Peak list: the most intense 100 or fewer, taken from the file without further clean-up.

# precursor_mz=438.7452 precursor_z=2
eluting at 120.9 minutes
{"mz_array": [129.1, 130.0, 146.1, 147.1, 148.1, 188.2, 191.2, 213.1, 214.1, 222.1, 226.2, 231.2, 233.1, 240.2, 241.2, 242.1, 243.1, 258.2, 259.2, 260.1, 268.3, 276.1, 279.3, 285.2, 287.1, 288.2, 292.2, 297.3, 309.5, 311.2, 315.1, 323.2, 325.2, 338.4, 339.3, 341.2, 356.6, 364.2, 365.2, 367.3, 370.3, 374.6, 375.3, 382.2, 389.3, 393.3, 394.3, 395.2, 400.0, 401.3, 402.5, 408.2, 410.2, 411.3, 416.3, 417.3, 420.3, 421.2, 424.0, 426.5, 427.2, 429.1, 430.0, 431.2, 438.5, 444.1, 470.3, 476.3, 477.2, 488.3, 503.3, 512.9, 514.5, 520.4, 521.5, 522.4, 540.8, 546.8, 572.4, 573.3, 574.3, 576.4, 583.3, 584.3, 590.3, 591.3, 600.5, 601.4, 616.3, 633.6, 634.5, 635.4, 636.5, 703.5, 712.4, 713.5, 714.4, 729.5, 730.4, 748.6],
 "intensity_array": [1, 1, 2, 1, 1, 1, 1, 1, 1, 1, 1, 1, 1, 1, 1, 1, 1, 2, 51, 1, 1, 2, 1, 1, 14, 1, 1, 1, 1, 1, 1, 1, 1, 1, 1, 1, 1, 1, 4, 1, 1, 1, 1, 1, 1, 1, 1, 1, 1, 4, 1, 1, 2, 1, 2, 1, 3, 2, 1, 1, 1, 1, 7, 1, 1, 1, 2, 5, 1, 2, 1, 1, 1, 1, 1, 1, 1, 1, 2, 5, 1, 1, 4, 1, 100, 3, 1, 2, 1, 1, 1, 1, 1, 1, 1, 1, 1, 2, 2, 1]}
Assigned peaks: -
Sequences that fit: unknown

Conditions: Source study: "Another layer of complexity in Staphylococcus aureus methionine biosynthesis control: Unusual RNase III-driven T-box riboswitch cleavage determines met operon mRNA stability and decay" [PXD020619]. This one is from Staphylococcus aureus subsp. aureus str. Newman. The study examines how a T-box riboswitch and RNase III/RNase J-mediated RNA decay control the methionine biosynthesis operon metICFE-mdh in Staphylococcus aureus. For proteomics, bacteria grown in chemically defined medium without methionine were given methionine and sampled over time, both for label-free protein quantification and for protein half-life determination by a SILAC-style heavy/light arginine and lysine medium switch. Digestion protease: trypsin. Dissociation method: CID. MS2 resolution: low (0.5 m/z tolerance).